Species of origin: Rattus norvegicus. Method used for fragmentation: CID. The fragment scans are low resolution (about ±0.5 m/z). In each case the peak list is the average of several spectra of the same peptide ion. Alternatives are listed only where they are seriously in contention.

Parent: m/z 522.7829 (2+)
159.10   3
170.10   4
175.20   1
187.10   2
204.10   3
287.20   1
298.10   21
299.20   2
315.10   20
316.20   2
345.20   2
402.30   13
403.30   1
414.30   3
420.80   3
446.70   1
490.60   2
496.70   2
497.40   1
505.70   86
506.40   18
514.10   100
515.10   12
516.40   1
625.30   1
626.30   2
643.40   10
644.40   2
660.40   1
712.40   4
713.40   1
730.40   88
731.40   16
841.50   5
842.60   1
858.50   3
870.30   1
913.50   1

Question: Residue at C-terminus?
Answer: The residue is arginine (R).

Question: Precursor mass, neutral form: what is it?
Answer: 1043.551 Da, calculated as (m/z − 1.00728) × 2.

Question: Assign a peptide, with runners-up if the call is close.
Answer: {"WQSQLGGLR": "99%"}

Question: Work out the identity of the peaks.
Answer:
ion	m/z
b2-NH3	298.10
b2	315.10
y3	345.20
y4	402.30
y4+i	403.30
y8-H2O²⁺	420.80
precursor-H2O²⁺	514.10
y6	643.40
y6+i	644.40
y7-H2O	712.40
y7	730.40
y7+i	731.40
y8-NH3	841.50
y8-NH3+i	842.60
y8	858.50